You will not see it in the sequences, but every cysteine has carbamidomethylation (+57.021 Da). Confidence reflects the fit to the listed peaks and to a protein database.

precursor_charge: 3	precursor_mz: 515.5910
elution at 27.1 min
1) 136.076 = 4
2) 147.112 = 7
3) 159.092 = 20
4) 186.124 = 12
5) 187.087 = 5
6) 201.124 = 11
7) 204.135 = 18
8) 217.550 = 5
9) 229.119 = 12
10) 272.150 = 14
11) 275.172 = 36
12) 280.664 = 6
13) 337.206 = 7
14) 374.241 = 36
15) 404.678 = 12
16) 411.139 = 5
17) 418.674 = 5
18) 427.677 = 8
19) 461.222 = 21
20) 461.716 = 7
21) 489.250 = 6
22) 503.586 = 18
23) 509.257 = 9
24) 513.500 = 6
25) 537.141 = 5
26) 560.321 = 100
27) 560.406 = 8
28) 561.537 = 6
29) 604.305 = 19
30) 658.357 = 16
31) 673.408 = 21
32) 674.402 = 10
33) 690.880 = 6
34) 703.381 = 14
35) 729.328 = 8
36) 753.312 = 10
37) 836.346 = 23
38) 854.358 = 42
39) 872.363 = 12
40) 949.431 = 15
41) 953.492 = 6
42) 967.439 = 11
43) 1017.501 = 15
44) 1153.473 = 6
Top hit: EEKPDDGTIWVAGK (confidence 0.90)
Formula: C68H105N17O24
Calculated mass: 1543.7518 Da
Share of listed intensity explained: 56%
Bonds covered: 6 of 13
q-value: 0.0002
Protein match: Cell division ATP-binding protein FtsE (ftsE, A0A0D8FVD8)
Taxon: Ferrimicrobium acidiphilum
Fragment matches: 560.321 is y5; 854.358 is b8-H2O; 374.241 is y4; 275.172 is y3; 673.408 is y6; 159.092 is imm(W); 204.135 is y2; 272.150 is y5-NH3++; 186.124 is y2-H2O; 872.363 is b8; 967.439 is b9-H2O; 753.312 is b7-H2O; 427.677 is b8-H2O++; 147.112 is y1; 337.206 is y6++; 280.664 is y5++

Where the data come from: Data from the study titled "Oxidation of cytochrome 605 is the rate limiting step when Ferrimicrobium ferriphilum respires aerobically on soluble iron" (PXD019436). This one is from Ferrimicrobium acidiphilum DSM 19497. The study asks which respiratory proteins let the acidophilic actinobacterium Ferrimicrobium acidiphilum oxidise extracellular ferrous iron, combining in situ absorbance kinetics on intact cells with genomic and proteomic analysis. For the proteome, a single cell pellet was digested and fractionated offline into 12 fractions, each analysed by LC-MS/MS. Sample details: strain: DSM 19497; material: cells. For digestion, trypsin was used. Mass spectrometer: Orbitrap Fusion. Fragmentation method: HCD.